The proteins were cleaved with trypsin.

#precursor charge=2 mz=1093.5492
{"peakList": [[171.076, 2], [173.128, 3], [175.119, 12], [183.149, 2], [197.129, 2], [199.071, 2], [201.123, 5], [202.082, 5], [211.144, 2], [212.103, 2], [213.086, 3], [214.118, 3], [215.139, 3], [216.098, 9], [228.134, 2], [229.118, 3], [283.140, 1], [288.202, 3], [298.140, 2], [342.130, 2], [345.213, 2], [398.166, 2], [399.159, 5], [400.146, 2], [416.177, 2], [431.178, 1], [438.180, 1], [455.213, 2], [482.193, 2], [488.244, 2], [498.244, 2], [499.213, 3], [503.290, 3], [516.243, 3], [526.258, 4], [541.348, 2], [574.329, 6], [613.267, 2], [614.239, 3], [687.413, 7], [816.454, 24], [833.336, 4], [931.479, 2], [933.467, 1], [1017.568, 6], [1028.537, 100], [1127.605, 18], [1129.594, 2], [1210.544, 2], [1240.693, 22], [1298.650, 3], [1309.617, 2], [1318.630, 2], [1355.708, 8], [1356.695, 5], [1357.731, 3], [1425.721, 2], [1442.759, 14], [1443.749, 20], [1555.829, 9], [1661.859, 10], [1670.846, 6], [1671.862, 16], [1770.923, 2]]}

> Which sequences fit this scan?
{"TNSNVDLSDLVPDEIASQIR": "confident"}

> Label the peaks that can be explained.
175.119,y1
288.202,y2
503.290,y4
574.329,y5
687.413,y6
816.454,y7
931.479,y8
1028.537,y9
1127.605,y10
1240.693,y11
1355.708,y12
1442.759,y13
1555.829,y14
1670.846,y15
216.098,b2
516.243,b5
1425.721,y13-NH3
199.071,b2-NH3
399.159,b4-H2O
400.146,b4-NH3
499.213,b5-NH3
614.239,b6-NH3
488.244,a5
173.128,internal LS-CO
197.129,internal VP
201.123,internal LS
202.082,internal NS
213.086,internal PD
214.118,internal NV
229.118,internal DL
342.130,internal PDE
416.177,internal SNVD
431.178,internal DLSD
455.213,internal PDEI

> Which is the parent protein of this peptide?
Nop domain-containing protein (A0A5K4F2Q5), residues 217 to 236; it is shared, with other genes numbering 1.

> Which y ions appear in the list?
y1, y2, y4, y5, y6, y7, y8, y9, y10, y11, y12, y13, y14 and y15.